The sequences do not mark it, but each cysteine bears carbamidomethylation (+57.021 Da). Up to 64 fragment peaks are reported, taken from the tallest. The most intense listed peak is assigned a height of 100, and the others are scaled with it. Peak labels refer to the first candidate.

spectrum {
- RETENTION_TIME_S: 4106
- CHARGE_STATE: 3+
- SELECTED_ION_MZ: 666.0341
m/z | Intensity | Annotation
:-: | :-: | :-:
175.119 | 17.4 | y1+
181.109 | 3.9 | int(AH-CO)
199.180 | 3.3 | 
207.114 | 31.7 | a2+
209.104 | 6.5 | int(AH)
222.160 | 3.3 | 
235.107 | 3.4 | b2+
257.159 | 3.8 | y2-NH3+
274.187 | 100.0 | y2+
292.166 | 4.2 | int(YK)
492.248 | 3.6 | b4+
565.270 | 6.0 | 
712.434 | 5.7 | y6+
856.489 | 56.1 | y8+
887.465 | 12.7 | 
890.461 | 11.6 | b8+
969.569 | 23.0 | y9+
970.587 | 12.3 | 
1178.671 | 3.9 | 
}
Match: AYKEDVLAHIGSPLIDVR 0.90
PTMs: none | Formula: C90H146N24O27 | Calculated monoisotopic mass: 1995.0789 Da | Precursor error: +0.8 ppm | Intensity explained: 87% | Cleavages seen: 8 of 17 | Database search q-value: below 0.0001 | Protein: Sulfurtransferase (NMQ05_08525, A0ACD4BAV4) | Observed mass: 1995.080 Da | Stretches of unproven order: A1-Y2, K3-E4, D5-A8, G11-S12, P13-D16

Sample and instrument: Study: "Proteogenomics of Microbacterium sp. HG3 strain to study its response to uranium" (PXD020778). The analysed material came from Microbacterium sp. Recorded for this sample: strain: HG3. For digestion, trypsin was used. The instrument was Q Exactive HF.